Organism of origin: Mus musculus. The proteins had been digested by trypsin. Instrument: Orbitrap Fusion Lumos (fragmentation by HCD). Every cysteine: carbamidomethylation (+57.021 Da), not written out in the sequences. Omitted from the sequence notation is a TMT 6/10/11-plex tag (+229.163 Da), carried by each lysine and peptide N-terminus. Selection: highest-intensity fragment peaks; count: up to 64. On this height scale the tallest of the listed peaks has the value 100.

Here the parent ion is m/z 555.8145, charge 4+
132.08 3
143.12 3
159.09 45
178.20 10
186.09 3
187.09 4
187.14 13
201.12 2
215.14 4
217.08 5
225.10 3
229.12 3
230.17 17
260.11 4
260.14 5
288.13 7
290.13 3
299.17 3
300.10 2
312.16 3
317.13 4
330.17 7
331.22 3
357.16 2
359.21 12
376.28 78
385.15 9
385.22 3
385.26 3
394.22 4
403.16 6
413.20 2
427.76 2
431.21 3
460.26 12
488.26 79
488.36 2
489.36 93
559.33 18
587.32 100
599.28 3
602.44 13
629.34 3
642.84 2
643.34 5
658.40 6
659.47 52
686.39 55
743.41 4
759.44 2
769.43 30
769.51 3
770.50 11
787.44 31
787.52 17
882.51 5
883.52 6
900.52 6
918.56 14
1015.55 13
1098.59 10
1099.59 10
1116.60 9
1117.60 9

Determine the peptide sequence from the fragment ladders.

Precursor m/z = 555.8145, charge = 4+, neutral mass = 2219.229 Da.

Beginning at water plus a proton (19.018), read the y ions from the C-terminus:
y1 376.28: +357.26 = K(+229.16)
y2 489.36: +113.08 = L/I
y3 602.44: +113.08 = L/I
y4 659.47: +57.03 = G
y5 787.52: +128.05 = Q
y6 918.56: +131.04 = M
MH+ - last y ion: 1301.68 = residues not identified by this step

The b series goes from the N-terminus, and its starting value is a proton (1.007):
b1 359.21: +358.20 = E with the terminal +229.16
b2 488.26: +129.05 = E
b3 587.32: +99.06 = V
b4 686.39: +99.07 = V
b5 787.44: +101.05 = T
b6 900.52: +113.08 = L/I
b7 1015.55: +115.03 = D
b8 1116.60: +101.05 = T

The complement of y 918.56 lies 186.08 from b 1116.60: W

Result: EEVVTIDTWMQGLLK, 2219.228 Da (calculated). The masses do not tell L from I, so that choice is not read from the ladders.

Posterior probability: 99%
Identified fragments:
587.32  b(3)
489.36  y(2)
488.26  b(2)
376.28  y(1)
686.39  b(4)
659.47  y(4)
159.09  imm W
787.44  b(5)
769.43  b(5)-H2O
559.33  a(3)
787.52  y(5)
230.17  intact tag
918.56  y(6)
1015.55  b(7)
602.44  y(3)
187.14  internal TI-CO
460.26  a(2)
359.21  b(1)
770.50  y(5)-NH3
1099.59  b(8)-H2O isotope
1098.59  b(8)-H2O
385.15  internal DTW-H2O
1117.60  b(8) isotope
1116.60  b(8)
330.17  internal TID
288.13  internal TW
658.40  a(4)
900.52  b(6)
403.16  internal DTW
260.14  internal TW-CO
882.51  b(6)-H2O
217.08  internal DT
260.11  internal MQ
215.14  internal TI
317.13  internal MQG
186.09  internal QG
312.16  internal TID-H2O
431.21  internal TIDT
229.12  internal EV
331.22  a(1)
299.17  internal QGL
759.44  a(5)
201.12  internal VT